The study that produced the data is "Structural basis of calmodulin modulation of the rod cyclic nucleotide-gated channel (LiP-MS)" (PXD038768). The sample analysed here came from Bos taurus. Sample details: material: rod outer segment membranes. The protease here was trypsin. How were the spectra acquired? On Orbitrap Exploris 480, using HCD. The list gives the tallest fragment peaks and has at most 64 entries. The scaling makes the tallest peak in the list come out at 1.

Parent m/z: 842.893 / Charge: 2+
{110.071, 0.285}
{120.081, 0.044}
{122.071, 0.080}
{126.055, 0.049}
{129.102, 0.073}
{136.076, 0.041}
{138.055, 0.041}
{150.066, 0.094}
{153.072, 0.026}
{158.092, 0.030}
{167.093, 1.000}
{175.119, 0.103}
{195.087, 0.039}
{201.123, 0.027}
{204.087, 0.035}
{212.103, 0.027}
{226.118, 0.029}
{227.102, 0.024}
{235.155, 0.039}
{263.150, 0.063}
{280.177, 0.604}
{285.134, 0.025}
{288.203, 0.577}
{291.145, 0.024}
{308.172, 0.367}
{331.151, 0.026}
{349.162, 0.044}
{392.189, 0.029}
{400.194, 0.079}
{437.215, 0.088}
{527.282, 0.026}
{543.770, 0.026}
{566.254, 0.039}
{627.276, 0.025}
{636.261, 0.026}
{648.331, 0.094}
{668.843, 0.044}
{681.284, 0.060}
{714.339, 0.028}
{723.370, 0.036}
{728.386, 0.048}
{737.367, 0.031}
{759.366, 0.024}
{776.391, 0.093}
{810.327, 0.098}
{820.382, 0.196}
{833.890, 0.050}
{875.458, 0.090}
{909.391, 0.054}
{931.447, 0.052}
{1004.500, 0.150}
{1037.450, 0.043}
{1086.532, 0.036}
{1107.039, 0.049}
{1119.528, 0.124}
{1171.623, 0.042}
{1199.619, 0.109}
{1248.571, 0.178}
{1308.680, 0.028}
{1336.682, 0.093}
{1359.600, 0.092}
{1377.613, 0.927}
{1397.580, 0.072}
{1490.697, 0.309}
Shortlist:
1. H[+57.0215]IEEDEVQSSADLR, 0.80
2. [+57.0215]-HIEEDEVQSSADLR, 0.05
The fragments leave the site open.
Protein: Syntaxin-3 (STX3, A0AAA9TUV7)
Species: Bos taurus
Neutral mass: 1683.771 Da
Explained peaks (best match): {"110.071": "immonium H", "158.092": "y(1)-NH3", "167.093": "a(1)", "175.119": "y(1)", "280.177": "a(2)", "288.203": "y(2)", "308.172": "b(2)", "437.215": "b(3)", "566.254": "b(4)", "648.331": "y(6)", "681.284": "b(5)", "759.366": "y(7)-NH3", "776.391": "y(7)", "810.327": "b(6)", "833.890": "p-H2O++", "875.458": "y(8)", "909.391": "b(7)", "1004.500": "y(9)", "1037.450": "b(8)", "1119.528": "y(10)", "1248.571": "y(11)", "1359.600": "y(12)-H2O", "1377.613": "y(12)", "1397.580": "b(12)", "1490.697": "y(13)"}